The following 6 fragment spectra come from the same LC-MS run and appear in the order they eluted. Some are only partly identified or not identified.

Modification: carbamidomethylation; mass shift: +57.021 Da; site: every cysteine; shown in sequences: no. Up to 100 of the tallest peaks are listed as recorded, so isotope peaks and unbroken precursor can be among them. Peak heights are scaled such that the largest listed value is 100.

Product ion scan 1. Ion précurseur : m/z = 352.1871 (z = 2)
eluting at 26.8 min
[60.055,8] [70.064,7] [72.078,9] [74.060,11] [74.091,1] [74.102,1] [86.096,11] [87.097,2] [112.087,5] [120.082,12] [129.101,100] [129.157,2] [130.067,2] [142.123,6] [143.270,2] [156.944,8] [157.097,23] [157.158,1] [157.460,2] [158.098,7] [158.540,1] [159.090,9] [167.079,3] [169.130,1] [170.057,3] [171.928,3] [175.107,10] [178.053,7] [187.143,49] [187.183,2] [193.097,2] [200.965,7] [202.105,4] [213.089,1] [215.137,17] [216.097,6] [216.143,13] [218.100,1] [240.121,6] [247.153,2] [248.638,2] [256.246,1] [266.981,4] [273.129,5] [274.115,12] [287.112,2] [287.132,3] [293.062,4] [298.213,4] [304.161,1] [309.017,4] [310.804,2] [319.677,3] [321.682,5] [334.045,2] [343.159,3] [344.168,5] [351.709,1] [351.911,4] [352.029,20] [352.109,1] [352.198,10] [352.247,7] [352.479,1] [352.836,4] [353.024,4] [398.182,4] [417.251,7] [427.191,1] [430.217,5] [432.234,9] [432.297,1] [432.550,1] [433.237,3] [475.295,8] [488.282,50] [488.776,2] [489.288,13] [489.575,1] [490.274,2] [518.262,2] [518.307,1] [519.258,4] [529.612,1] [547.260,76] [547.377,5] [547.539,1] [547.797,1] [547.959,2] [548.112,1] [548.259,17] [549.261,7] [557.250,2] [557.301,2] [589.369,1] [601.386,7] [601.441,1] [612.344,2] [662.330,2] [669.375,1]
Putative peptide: none found

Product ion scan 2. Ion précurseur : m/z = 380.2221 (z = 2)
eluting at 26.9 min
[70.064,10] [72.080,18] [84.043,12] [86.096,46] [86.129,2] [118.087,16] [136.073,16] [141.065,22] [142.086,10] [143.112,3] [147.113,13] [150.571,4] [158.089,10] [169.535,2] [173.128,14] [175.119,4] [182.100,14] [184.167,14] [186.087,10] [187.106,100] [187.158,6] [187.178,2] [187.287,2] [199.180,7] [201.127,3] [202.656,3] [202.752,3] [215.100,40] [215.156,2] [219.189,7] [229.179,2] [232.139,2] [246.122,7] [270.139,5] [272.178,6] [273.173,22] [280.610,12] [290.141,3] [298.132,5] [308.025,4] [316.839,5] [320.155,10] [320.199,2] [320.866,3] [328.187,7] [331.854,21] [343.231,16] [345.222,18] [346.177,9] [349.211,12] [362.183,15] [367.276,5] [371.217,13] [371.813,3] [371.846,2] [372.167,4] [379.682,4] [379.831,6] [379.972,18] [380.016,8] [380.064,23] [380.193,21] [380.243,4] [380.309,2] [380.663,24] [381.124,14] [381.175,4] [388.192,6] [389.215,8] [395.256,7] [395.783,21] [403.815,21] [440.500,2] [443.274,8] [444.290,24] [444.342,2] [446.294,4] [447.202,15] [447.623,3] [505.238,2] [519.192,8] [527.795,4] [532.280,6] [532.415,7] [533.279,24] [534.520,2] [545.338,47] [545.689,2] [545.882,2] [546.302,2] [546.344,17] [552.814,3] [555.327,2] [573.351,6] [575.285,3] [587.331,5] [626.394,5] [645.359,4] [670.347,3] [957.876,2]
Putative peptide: not identified

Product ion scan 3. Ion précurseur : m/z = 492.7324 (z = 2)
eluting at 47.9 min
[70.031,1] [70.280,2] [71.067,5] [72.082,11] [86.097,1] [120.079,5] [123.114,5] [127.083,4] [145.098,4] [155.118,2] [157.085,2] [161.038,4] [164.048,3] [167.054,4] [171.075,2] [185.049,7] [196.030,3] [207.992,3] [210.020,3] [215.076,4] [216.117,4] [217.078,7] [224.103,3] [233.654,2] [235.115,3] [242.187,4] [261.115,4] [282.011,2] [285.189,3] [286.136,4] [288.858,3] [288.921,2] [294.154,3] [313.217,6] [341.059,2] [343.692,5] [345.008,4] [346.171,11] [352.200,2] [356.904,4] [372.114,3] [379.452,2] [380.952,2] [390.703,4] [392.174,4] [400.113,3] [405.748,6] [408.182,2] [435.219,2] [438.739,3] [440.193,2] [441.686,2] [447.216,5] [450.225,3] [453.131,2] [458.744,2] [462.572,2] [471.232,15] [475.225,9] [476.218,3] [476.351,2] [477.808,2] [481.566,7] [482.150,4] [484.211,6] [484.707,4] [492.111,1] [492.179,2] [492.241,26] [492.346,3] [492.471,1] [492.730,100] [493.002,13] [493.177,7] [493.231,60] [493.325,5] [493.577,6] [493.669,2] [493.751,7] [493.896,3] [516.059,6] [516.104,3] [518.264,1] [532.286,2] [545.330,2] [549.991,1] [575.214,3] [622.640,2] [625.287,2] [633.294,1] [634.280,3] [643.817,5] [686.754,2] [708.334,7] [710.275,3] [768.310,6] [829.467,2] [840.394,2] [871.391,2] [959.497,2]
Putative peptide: unassigned

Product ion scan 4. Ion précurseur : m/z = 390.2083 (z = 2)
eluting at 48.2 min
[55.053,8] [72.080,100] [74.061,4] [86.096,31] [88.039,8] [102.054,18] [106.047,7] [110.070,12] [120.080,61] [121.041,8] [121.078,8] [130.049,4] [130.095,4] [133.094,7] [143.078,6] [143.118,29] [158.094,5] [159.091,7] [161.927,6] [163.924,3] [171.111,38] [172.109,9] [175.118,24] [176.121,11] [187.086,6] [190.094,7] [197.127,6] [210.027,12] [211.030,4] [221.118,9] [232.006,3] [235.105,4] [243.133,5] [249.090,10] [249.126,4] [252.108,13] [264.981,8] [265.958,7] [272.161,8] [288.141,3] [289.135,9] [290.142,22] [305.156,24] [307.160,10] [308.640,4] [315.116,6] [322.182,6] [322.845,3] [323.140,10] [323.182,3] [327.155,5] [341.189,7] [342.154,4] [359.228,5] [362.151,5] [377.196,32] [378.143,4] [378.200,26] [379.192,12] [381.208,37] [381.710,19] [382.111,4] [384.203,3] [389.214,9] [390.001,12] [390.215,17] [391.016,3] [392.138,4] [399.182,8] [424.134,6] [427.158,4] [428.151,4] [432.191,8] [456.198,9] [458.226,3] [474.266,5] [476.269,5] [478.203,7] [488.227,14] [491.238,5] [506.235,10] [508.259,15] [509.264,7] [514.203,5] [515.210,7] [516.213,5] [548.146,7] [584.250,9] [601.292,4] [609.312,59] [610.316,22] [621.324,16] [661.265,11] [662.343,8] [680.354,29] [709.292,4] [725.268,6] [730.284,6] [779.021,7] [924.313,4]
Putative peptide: unassigned

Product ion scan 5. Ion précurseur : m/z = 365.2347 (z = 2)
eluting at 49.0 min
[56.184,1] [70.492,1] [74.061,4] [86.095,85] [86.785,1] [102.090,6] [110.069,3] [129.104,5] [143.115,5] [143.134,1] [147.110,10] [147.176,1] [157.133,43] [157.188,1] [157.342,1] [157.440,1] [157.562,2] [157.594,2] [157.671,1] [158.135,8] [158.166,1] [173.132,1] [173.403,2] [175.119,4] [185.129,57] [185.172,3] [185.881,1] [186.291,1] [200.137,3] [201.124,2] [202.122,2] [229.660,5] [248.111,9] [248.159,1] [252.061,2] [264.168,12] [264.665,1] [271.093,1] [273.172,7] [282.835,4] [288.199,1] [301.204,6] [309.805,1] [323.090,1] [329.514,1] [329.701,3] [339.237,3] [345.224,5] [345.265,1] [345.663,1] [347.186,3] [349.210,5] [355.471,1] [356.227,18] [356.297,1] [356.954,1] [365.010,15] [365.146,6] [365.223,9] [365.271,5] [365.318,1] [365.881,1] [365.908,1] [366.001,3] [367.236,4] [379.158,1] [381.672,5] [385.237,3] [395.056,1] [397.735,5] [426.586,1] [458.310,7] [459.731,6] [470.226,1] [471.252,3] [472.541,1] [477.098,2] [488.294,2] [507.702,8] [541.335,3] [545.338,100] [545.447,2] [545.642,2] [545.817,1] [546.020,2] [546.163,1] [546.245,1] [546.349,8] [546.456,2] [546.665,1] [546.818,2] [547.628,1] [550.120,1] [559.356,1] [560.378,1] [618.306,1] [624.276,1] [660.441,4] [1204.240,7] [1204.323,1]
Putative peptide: unassigned

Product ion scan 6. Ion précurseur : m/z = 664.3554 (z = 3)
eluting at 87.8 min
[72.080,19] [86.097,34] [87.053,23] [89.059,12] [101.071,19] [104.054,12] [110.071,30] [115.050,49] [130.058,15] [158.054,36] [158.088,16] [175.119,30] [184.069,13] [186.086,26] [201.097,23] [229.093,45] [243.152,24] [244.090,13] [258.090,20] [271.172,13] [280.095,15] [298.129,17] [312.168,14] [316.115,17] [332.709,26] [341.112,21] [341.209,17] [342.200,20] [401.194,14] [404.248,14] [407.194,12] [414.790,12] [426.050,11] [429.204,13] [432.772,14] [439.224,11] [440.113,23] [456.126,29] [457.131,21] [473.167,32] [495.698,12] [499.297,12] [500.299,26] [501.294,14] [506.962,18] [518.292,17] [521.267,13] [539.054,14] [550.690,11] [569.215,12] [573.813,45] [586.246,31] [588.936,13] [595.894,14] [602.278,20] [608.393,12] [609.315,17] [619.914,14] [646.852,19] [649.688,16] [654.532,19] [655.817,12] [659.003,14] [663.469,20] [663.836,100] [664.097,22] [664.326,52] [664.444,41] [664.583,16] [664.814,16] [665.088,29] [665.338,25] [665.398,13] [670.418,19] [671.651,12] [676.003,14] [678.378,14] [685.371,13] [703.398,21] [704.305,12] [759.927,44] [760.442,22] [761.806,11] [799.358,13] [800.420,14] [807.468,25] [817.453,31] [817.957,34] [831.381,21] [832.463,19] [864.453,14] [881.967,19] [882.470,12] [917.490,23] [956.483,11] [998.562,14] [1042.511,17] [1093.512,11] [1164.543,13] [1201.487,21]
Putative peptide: not identified

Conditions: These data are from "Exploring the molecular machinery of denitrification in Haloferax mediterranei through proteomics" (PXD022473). The sample material stems from Haloferax mediterranei ATCC 33500. Recorded for this sample: strain: R-4 (ATCC 33500); material: membrane fraction (detergent micelles); genotype: wild type; treatment: anaerobic with 50 mM nitrate (denitrifying); time: 6 days anaerobic incubation; medium: 20% salt water with 0.5% yeast extract; extract: Triton X-100 solubilised membrane proteins; method: reversed-phase peptide LC, positive ESI QTOF, Auto MS/MS. Proteolysis: trypsin. Fragmented using CID.